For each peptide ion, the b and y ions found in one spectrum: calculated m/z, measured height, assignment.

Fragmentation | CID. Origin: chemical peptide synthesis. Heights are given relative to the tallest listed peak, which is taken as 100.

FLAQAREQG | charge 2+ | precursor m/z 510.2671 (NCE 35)
[204.10 1] "y2"
[261.16 34] "b2"
[280.64 1] "y5^2"
[332.20 12] "b3"
[333.14 4] "y3"
[344.20 2] "b6^2"
[380.19 14] "y7^2"
[408.72 4] "b7^2"
[436.73 4] "y8^2"
[460.26 10] "b4"
[472.75 40] "b8^2"
[489.24 17] "y4"
[531.29 5] "b5"
[560.28 33] "y5"
[687.39 8] "b6"
[688.34 32] "y6"
[759.37 100] "y7"
[816.44 8] "b7"
[872.46 2] "y8"

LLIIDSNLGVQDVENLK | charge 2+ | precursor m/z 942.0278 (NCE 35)
[340.26 6] "b3"
[374.24 7] "y3"
[453.34 3] "b4"
[503.28 14] "y4"
[568.37 6] "b5"
[602.35 9] "y5"
[655.40 3] "b6"
[717.38 21] "y6"
[769.45 11] "b7"
[772.40 13] "y14^2"
[828.94 17] "y15^2"
[845.44 43] "y7"
[882.53 26] "b8"
[1001.53 100] "y9"
[1038.62 13] "b10"
[1114.61 25] "y10"
[1166.68 7] "b11"
[1228.65 13] "y11"
[1281.70 4] "b12"
[1315.69 20] "y12"
[1380.77 10] "b13"
[1430.71 26] "y13"
[1509.82 7] "b14"
[1543.80 11] "y14"
[1623.86 4] "b15"
[1656.88 2] "y15"
[1736.94 7] "b16"

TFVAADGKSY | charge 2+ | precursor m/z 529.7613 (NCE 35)
[182.08 14] "y1"
[249.12 59] "b2"
[269.11 12] "y2"
[320.65 1] "y6^2"
[348.19 35] "b3"
[356.17 1] "y7^2"
[397.21 3] "y3"
[405.70 11] "y8^2"
[419.23 19] "b4"
[439.22 3] "b9^2"
[454.23 16] "y4"
[479.24 2] "y9^2"
[490.27 12] "b5"
[569.26 28] "y5"
[605.29 12] "b6"
[640.29 44] "y6"
[662.31 3] "b7"
[711.33 88] "y7"
[790.41 20] "b8"
[810.40 100] "y8"
[877.44 27] "b9"